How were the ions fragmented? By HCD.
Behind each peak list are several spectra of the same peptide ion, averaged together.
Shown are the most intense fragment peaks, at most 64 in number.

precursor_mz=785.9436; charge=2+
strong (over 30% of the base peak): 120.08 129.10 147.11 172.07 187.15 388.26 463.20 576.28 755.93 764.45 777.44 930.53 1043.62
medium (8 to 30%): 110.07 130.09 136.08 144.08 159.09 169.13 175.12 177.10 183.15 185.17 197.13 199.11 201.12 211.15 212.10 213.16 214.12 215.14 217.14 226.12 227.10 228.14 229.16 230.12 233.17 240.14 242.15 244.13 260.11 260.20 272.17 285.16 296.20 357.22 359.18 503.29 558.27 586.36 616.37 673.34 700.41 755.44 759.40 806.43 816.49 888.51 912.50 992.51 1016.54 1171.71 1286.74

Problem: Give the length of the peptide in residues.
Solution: Its length is 14 residues.

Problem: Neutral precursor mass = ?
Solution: (m/z − 1.00728) × 2 = 1569.873 Da.

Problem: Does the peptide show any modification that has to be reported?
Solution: Yes; carbamylation on the N-terminus.

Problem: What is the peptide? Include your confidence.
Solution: (+43.01)-QLDKLNSLLDGALK, 99%

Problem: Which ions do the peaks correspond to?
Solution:
147.11  y(1) +K
260.20  y(2) +L
388.26  y(4) +GA
503.29  y(5) +D
616.37  y(6) +L
816.49  y(8) +SL
930.53  y(9) +N
1043.62  y(10) +L
1171.71  y(11) +K
586.36  y(11)²⁺
1286.74  y(12) +D
700.41  y(13)²⁺ +L
172.07  b(1) +(+43.01)-Q
285.16  b(2) +L
129.10  y(1)-H2O
130.09  y(1)-NH3
144.08  a(1)
777.44  prec-NH3²⁺
242.15  internal GAL
357.22  internal LDK